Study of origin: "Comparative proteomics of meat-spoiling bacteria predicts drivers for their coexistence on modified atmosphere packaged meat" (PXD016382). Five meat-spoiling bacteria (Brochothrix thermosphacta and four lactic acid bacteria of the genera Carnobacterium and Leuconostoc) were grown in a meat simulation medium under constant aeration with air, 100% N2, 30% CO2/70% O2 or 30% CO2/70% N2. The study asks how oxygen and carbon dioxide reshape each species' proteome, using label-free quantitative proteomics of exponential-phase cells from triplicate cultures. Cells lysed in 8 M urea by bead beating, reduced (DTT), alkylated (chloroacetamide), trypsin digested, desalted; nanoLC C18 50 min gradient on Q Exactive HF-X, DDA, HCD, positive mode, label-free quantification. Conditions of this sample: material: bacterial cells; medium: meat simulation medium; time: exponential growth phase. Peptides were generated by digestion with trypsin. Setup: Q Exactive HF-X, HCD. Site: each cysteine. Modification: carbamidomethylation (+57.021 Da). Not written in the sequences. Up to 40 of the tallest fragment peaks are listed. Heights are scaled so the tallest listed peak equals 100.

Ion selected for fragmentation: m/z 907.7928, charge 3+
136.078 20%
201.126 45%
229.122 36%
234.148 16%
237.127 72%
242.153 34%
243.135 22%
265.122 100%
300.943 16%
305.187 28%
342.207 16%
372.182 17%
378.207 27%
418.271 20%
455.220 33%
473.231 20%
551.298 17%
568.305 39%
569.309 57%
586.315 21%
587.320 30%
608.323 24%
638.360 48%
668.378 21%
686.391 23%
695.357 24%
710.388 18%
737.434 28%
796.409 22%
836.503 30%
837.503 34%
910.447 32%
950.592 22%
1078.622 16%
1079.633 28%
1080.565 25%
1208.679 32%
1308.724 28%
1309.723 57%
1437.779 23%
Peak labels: 551.298 y4, 608.323 y5 +G, 695.357 y6 +S, 796.409 y7 +T, 910.447 y8 +N, 1080.565 y10 +GL, 229.122 b2 +EV, 342.207 b3 +L, 201.126 a2, 136.078 Y immonium
Interpretation: EVLEEWINHIQSYGLNTSGYVNR, 90%
Modified residues: none
Elemental formula: C121H181N33O39
Theoretical neutral mass: 2720.3194 Da
Observed mass: 2720.357 Da
Another precursor seems to contribute: TYLQTEEIVVGYIASK (2+), giving 234.148 y2, 265.122 b2, 305.187 y3, 378.207 b3, 418.271 y4, 638.360 y6, 737.434 y7, 836.503 y8, 1078.622 y10, 1308.724 y12